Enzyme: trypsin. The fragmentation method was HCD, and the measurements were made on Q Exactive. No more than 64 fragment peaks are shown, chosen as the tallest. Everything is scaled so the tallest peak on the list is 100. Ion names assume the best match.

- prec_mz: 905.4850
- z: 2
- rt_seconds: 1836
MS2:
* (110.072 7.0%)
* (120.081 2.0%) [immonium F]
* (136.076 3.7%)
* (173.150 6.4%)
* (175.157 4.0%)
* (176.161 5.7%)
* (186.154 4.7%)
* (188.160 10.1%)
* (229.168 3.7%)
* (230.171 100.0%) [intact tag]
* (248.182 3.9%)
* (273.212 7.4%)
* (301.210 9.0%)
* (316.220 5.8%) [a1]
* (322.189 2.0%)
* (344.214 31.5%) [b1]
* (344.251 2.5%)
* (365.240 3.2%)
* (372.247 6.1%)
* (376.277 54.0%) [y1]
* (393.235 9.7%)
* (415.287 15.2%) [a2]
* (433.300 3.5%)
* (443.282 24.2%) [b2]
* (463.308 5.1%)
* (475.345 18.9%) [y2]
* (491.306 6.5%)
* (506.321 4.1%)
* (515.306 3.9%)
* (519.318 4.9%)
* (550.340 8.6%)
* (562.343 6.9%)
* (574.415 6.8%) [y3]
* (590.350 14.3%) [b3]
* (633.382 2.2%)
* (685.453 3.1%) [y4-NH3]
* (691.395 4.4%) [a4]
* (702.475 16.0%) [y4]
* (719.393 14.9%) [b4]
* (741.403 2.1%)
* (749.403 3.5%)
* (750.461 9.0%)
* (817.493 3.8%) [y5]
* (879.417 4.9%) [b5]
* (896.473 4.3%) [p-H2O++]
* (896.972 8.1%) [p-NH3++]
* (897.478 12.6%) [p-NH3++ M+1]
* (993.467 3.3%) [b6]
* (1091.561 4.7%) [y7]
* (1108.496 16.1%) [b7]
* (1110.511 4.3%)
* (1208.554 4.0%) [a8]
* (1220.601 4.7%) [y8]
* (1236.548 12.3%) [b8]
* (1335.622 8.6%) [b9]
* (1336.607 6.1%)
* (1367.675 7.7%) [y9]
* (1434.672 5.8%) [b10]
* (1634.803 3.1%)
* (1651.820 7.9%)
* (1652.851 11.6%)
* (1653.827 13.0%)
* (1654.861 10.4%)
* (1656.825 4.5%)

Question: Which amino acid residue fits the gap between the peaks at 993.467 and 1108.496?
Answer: Measured gap 115.029 versus residue mass 115.027: a match to aspartate (D).

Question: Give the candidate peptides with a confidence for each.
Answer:
- (tmt)-NVFEC(cam)NDQVVK(tmt), probability 0.99

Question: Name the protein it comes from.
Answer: Integrin alpha-M (ITGAM, P11215), residues 634 to 644.